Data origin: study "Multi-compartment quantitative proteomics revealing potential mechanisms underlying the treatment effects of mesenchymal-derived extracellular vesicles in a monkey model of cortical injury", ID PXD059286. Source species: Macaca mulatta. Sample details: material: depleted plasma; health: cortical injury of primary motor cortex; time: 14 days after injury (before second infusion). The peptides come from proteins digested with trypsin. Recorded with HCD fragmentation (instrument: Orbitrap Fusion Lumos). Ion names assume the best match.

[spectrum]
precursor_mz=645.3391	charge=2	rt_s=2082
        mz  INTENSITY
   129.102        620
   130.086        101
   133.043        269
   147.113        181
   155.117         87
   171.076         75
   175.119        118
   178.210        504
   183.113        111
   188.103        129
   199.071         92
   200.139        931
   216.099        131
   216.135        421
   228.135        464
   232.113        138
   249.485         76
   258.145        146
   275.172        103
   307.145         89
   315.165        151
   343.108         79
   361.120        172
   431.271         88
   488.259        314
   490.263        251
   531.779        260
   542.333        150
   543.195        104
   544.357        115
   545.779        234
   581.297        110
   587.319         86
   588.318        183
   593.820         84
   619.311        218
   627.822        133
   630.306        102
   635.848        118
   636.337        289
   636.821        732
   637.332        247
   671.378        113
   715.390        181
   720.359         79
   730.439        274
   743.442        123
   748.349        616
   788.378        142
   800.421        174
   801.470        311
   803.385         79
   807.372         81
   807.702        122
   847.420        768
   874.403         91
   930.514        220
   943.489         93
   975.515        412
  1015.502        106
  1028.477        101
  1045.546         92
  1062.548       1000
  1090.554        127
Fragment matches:
y1 147.113
y2 275.172
y4 490.263
y5 619.311
y6 748.349
y7 847.420
y8 975.515
y8^2 488.259
y9 1062.548
y9^2 531.779
y10^2 588.318
b2 228.135
b3 315.165
b5 542.333
b6 671.378
b7 800.421
b9 1015.502
y1-H2O 129.102
y1-NH3 130.086
y2-NH3 258.145
a2 200.139
prec-H2O^2 636.337
prec-NH3^2 636.821
internal-SQ-CO 188.103
internal-SQ 216.099
internal-SK 216.135
Best candidate: NLSKVEESQQK [confident]
Chemical formula: C53H92N16O21
Calculated monoisotopic mass: 1288.6623 Da
Precursor mass error: +1.0 ppm
Backbone bonds with an ion: 9 of 10
Precursor neutral mass: 1288.664 Da